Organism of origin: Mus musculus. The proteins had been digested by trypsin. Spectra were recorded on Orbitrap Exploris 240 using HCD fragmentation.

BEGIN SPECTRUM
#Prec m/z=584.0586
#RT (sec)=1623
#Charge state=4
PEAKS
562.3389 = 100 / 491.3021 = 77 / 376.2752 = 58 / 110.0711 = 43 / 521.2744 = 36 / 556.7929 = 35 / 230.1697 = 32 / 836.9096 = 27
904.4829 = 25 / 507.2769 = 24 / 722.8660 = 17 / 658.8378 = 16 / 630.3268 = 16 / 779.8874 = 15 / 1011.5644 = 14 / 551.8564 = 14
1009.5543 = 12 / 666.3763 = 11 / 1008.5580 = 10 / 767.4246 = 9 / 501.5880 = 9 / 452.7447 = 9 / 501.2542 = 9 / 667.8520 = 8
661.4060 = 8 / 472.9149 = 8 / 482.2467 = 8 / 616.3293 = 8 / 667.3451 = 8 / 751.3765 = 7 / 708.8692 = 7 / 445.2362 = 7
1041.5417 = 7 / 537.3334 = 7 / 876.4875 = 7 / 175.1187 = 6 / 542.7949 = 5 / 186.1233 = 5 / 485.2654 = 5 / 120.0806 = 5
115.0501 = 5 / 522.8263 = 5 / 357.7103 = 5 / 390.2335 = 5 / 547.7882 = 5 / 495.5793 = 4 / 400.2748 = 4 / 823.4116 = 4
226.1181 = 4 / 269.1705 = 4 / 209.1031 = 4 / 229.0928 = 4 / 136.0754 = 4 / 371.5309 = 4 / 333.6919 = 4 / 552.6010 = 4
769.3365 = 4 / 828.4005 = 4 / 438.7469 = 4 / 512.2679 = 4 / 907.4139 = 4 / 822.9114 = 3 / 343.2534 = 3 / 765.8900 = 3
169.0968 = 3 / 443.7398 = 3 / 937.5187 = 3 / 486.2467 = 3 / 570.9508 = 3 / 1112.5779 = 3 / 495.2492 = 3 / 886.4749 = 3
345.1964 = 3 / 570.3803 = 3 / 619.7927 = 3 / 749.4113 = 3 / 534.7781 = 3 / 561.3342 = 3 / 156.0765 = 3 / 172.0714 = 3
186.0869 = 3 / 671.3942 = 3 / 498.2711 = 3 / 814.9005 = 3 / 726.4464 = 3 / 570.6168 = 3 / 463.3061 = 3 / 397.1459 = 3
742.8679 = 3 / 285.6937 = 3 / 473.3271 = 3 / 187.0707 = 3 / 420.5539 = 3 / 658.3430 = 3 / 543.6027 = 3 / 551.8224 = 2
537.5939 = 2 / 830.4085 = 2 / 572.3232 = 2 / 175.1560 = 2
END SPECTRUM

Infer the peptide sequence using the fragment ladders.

With m/z 584.0586 and charge 4+, the precursor has a neutral mass of 2332.205 Da.

The y ions, taken from the C-terminus, build up from water plus a proton (19.018):
y1 376.2752: +357.2574 = K(+229.16)
y2 491.3021: +115.0269 = D
y3 562.3389: +71.0368 = A
y4 661.4060: +99.0671 = V
Difference between MH+ and the last y ion: 1671.81 = an unresolved gap

b ladder, read from the N-terminal end, beginning with a proton (1.007):
b1 343.2534: +342.2461 = L/I with the terminal +229.16
b2 400.2748: +57.0214 = G
b3 537.3334: +137.0586 = H
b4 666.3763: +129.0429 = E
b5 767.4246: +101.0483 = T
b6 904.4829: +137.0583 = H
b7 1041.5417: +137.0588 = H
b8 1112.5779: +71.0362 = A

Between the cleavages of b 1112.5779 and y 661.4060, by the precursor mass: 560.24 = an unresolved gap

So far the sequence reads (tmt)-LGHETHHA<560.24>VADK(tmt), with masses in place of the unread parts. Each L may be isoleucine.

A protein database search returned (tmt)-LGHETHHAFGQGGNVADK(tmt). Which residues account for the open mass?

FGQGGN weighs 560.234, for the gap of 560.24.
The peptide's calculated mass is 2332.208 Da.

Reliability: 99%
Assigned peaks: 562.3389: y3, 491.3021: y2, 376.2752: y1, 110.0711: imm(H), 521.2744: b7++, 556.7929: b8++, 230.1697: intact tag, 836.9096: b14++, 904.4829: b6, 722.8660: b11++, 658.8378: b10++, 630.3268: b9++, 779.8874: b13++, 666.3763: b4, 767.4246: b5, 501.5880: b12+++ M+1, 452.7447: b6++, 501.2542: b12+++, 661.4060: y4, 482.2467: b11+++, 751.3765: b12++, 1041.5417: b7, 537.3334: b3, 876.4875: a6, 120.0806: imm(F), 115.0501: GG internal, 547.7882: b8-H2O++, 400.2748: b2, 269.1705: b3++, 209.1031: HA internal, 229.0928: GGN internal, 371.5309: b8+++, 333.6919: b4++, 828.4005: b14-NH3++, 512.2679: b7-H2O++, 343.2534: b1, 443.7398: b6-H2O++, 1112.5779: b8, 886.4749: b6-H2O, 749.4113: b5-H2O, 172.0714: GN internal, 186.0869: GQ internal, 742.8679: b12-NH3++, 187.0707: AD internal, 420.5539: b9+++